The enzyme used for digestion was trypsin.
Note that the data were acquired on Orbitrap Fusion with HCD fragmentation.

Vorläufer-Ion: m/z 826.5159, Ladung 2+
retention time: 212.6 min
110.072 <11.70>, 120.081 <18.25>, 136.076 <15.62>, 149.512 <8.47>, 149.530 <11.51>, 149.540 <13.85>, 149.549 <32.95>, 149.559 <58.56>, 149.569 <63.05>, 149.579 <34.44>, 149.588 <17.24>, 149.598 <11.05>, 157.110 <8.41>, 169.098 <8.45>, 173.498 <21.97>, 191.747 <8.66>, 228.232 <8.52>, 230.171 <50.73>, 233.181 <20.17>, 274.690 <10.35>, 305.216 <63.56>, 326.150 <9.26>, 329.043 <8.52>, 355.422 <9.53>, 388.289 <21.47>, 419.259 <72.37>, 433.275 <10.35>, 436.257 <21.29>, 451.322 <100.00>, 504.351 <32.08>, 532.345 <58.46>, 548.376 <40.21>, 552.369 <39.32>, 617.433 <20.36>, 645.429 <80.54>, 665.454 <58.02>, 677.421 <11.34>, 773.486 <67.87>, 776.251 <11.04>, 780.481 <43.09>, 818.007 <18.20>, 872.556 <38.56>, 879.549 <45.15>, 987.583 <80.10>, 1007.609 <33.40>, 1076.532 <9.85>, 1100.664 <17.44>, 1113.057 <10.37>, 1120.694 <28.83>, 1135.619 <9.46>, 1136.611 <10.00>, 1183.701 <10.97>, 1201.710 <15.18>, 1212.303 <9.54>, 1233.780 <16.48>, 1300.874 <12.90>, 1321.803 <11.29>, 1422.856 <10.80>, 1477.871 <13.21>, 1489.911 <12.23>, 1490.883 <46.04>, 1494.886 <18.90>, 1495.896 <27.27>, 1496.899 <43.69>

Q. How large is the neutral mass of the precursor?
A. 1651.017 Da = 2 × (m/z − 1.00728).

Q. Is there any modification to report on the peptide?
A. Affirmative: a TMTpro tag on the N-terminus and a TMTpro tag on K9.

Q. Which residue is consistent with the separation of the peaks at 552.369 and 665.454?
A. The spacing of 113.085 matches leucine or isoleucine (L/I), whose residue mass is 113.084.

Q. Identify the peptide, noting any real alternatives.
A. [TMTpro]-NLLQVDLTK[TMTpro], probability 0.99

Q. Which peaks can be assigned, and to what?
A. 305.216 whole tag | 419.259 b1 | 451.322 y1 | 504.351 a2 | 532.345 b2 | 552.369 y2 | 617.433 a3 | 645.429 b3 | 665.454 y3 | 773.486 b4 | 780.481 y4 | 818.007 p-NH3++ | 872.556 b5 | 879.549 y5 | 987.583 b6 | 1007.609 y6 | 1100.664 b7 | 1120.694 y7 | 1183.701 b8-H2O | 1201.710 b8 | 1233.780 y8

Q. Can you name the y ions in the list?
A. y1, y2, y3, y4, y5, y6, y7 and y8.

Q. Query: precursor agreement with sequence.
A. Referenced to the computed m/z of 826.5156, the error is +0.4 ppm.

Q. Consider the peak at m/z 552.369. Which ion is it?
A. Peak at m/z 552.369, assigned y2: the last 2 residues (TK), charge 1+.